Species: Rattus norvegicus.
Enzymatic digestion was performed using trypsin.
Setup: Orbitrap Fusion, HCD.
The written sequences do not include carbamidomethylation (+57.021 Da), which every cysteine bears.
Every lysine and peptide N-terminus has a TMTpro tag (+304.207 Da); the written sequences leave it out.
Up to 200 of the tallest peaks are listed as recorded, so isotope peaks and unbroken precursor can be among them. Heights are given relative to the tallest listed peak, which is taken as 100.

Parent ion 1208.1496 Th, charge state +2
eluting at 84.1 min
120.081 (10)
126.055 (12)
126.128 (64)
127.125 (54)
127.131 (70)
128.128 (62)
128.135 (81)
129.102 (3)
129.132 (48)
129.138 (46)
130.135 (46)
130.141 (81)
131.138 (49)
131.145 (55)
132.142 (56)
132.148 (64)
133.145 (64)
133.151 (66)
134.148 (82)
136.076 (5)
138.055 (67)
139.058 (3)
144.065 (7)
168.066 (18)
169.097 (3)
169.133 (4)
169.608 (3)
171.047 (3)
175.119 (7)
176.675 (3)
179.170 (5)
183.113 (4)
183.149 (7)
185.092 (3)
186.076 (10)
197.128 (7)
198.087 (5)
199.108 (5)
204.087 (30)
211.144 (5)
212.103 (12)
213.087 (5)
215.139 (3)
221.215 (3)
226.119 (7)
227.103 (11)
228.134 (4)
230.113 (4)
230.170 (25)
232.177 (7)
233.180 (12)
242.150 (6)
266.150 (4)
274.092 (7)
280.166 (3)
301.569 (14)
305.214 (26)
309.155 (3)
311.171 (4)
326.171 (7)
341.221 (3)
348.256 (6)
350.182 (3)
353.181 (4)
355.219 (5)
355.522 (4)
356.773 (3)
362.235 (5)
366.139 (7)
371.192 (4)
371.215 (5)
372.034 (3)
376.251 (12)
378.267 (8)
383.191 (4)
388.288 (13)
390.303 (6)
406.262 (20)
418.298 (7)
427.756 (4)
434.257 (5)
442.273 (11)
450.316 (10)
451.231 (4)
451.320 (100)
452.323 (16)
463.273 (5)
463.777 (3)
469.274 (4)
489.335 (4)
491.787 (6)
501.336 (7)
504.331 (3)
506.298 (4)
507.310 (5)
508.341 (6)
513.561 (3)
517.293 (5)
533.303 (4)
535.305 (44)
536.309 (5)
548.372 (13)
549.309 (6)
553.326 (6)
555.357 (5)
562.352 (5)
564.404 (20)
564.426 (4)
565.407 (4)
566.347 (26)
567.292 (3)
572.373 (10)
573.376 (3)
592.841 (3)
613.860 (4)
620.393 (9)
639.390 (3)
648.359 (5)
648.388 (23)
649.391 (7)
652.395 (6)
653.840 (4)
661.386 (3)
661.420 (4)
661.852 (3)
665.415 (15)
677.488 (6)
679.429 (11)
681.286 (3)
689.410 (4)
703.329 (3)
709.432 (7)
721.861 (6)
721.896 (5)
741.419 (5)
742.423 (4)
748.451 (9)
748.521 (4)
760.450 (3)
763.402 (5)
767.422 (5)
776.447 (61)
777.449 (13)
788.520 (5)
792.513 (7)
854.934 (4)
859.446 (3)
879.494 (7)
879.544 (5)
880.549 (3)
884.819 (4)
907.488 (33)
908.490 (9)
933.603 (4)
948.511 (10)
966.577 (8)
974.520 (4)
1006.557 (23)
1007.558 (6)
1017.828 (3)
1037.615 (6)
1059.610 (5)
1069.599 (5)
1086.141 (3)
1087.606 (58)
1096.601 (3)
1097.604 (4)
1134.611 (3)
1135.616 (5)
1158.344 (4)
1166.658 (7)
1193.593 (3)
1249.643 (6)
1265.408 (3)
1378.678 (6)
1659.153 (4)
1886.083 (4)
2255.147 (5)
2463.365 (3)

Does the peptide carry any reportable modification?
No modification to report.

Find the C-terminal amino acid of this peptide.
The residue is lysine (K).

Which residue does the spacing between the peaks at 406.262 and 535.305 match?
Here the gap is 129.043, a match for glutamate (E) with its residue mass of 129.043.

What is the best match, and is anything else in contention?
TELQMVQDEASSLLDK
Confidence: confident, 99%
Not ruled out: none

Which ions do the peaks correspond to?
126.128 → reporter ion
127.125 → reporter ion
127.131 → reporter ion
128.128 → reporter ion
128.135 → reporter ion
129.132 → reporter ion
129.138 → reporter ion
130.135 → reporter ion
130.141 → reporter ion
131.138 → reporter ion
131.145 → reporter ion
132.142 → reporter ion
132.148 → reporter ion
133.145 → reporter ion
133.151 → reporter ion
134.148 → reporter ion
305.214 → cleaved tag
353.181 → int. ELQ-H2O
371.192 → int. ELQ
378.267 → a1
406.262 → b1
451.320 → y1
452.323 → y1 M+1
507.310 → a2
517.293 → b2-H2O
535.305 → b2
536.309 → b2 M+1
566.347 → y2
620.393 → a3
648.388 → b3
649.391 → b3 M+1
661.420 → y3-H2O
679.429 → y3
748.451 → a4
776.447 → b4
777.449 → b4 M+1
792.513 → y4
879.494 → a5
879.544 → y5
880.549 → y5 M+1
907.488 → b5
908.490 → b5 M+1
966.577 → y6
1006.557 → b6
1007.558 → b6 M+1
1037.615 → y7
1134.611 → b7
1166.658 → y8
1249.643 → b8
1378.678 → b9

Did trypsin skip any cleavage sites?
None.

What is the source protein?
Family with sequence similarity 184, member A (Fam184a, A0A8I5ZS46), residues 310 to 325 (other genes whose proteins hold it: 1).

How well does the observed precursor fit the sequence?
A theoretical m/z of 1208.1503 puts the error at -0.6 ppm.